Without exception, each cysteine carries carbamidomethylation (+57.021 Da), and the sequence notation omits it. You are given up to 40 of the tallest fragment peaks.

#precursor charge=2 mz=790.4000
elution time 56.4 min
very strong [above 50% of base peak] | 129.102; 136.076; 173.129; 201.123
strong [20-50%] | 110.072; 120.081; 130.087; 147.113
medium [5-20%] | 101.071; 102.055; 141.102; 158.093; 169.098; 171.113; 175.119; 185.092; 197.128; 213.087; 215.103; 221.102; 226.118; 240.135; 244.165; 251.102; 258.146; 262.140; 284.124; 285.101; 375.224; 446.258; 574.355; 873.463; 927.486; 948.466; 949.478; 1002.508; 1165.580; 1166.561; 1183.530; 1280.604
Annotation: 129.102 y1-H2O | 173.129 a2 | 136.076 immonium Y | 201.123 b2 | 147.113 y1 | 130.087 y1-NH3 | 262.140 y2 | 1002.508 y9 | 375.224 y3 | 1280.604 y11 | 102.055 immonium E | 1165.580 y10 | 873.463 y8 | 574.355 y5 | 446.258 y4 | 215.103 int VD
Match: SLVDYENANKALDK
P(correct): 99%
Alternatives: nothing close
Modifications: none | Molecular formula: C68H110N18O25 | Calculated monoisotopic mass: 1578.7890 Da | Precursor error: -2.2 ppm | Matched intensity: 65% | Precursor neutral mass: 1578.785 Da | Order taken from the database: S1-L2, N7-N9

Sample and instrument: Species sampled: Homo sapiens. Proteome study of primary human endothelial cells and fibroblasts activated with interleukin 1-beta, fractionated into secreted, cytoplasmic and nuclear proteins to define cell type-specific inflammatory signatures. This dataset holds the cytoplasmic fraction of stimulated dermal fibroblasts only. Experimental condition: material: primary fibroblasts; treatment: interleukin 1-beta; extract: cytoplasmic fraction; method: Q Exactive, data-dependent, label-free. The digesting enzyme was trypsin. The data were collected using HCD fragmentation.